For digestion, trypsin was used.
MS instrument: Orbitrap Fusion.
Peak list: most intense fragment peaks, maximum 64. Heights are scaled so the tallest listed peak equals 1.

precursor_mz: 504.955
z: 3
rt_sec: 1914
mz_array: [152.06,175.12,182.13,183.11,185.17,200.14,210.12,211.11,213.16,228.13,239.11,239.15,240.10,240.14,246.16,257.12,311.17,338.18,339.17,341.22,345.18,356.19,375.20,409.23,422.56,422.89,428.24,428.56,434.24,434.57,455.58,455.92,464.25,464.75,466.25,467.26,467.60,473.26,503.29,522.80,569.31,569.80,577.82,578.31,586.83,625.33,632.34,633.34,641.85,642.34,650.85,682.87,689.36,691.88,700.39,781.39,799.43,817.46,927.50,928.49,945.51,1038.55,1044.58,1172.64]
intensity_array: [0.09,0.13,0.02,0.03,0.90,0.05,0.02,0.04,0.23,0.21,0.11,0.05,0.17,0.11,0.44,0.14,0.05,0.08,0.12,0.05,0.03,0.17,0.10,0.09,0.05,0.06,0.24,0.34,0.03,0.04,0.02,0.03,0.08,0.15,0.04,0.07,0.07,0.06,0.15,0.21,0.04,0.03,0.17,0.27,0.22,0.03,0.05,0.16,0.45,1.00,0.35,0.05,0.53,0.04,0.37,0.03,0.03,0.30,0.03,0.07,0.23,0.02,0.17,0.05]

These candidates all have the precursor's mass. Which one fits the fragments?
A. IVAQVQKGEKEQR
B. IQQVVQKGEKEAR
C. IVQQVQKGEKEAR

Option C. Matched fragment ions of the b and y series: 6 for A, 14 for B and 19 for C.

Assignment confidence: firm
Assigned peaks: y(11)-NH3^2 = 642.34, a(2) = 185.17, y(6) = 689.36, y(11)-H2O^2 = 641.85, y(2) = 246.16, y(12)^2 = 700.39, y(11)^2 = 650.85, y(7) = 817.46, y(10)-NH3^2 = 578.31, y(8) = 945.51, b(2) = 213.16, y(10)^2 = 586.83, y(9)^2 = 522.80, int(VQ) = 228.13, int(VQQ) = 356.19, y(10)-H2O^2 = 577.82, y(9) = 1044.58, y(4) = 503.29, y(8)-NH3^2 = 464.75, int(QQ) = 257.12, y(1) = 175.12, y(3) = 375.20, y(7)^2 = 409.23, y(8)-H2O^2 = 464.25, y(12)^3 isotope = 467.60, y(8)-NH3 = 928.49, y(12)^3 = 467.26, y(8)^2 = 473.26, int(VQ-CO) = 200.14, b(3) = 341.22, y(10) = 1172.64, y(5) = 632.34, y(12)-NH3^2 = 691.88, y(11)^3 isotope = 434.57, y(11)^3 = 434.24, y(6)^2 = 345.18, y(8)-H2O = 927.50